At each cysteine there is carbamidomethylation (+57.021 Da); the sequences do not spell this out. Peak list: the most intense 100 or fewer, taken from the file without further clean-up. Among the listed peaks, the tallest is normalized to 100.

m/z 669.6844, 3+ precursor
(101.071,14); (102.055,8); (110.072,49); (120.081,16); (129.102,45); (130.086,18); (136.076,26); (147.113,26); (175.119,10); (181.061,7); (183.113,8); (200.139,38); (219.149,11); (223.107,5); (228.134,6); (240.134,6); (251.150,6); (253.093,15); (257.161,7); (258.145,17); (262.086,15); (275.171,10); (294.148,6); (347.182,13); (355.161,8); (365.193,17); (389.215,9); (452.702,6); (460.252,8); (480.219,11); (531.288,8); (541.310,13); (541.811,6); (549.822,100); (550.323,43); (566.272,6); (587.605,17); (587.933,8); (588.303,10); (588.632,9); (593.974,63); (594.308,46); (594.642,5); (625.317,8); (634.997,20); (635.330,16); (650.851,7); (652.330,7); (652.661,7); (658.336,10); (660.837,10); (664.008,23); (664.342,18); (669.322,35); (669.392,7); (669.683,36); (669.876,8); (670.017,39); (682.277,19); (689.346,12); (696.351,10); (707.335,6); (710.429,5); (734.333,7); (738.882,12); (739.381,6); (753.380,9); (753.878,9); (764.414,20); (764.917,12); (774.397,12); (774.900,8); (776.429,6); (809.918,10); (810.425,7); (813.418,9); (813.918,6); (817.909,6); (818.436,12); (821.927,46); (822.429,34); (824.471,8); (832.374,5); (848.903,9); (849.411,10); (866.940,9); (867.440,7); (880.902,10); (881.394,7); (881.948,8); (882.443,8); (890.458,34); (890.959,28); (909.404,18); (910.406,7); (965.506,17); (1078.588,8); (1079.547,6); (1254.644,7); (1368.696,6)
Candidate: NLHDNLSDLRAQVAANQK
Conf.: high
Modifications: none
Monoisotopic mass: 2006.0293 Da
Share of listed intensity explained: 68%
Bonds covered: 12 of 17
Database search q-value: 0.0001
Protein: 5-oxoprolinase (OPLAH, O14841)
Protein's organism: Homo sapiens
Residues the ladder does not order: N1-L2, N5-L6, S7-D8, L9-A11
Peak labels:
549.822	y_10²⁺
593.974	y_16³⁺
110.072	imm H
594.308	y_16³⁺ isotope
821.927	y_15²⁺
129.102	y_1-H2O
550.323	y_10²⁺ isotope
670.017	prec³⁺ isotope
200.139	a_2
669.683	prec³⁺
822.429	y_15²⁺ isotope
890.458	y_16²⁺
890.959	y_16²⁺ isotope
147.113	y_1
664.008	prec-NH3³⁺
764.414	y_14²⁺
909.404	b_8
130.086	y_1-NH3
664.342	prec-NH3³⁺ isotope
258.145	y_2-NH3
365.193	b_3
253.093	int(HD)
101.071	imm Q
541.310	y_10-NH3²⁺
347.182	b_3-H2O
689.346	b_12²⁺
764.917	y_14²⁺ isotope
738.882	b_13²⁺
774.397	b_14²⁺
480.219	b_4
275.171	y_2
809.918	b_15²⁺
813.418	y_15-NH3²⁺
866.940	b_16²⁺
389.215	y_3
625.317	b_11²⁺
460.252	y_4
531.288	y_5
882.443	y_16-NH3²⁺ isotope
881.948	y_16-NH3²⁺
774.900	b_14²⁺ isotope
910.406	b_8 isotope
257.161	y_2-H2O
650.851	y_12²⁺
810.425	b_15²⁺ isotope
867.440	b_16²⁺ isotope
813.918	y_15-NH3²⁺ isotope
228.134	b_2
251.150	int(LH)
541.811	y_10-NH3²⁺ isotope
739.381	b_13²⁺ isotope
594.642	y_16³⁺ 2nd isotope

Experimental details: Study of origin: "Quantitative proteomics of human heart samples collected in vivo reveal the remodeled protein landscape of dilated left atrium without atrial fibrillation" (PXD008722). Source species: Homo sapiens. Conditions of this sample: material: right atrium biopsy; clinical group: mitral valve regurgitation; fraction: 10. Proteins were proteolysed with trypsin. The instrument in this experiment was Q Exactive; ions were fragmented by HCD.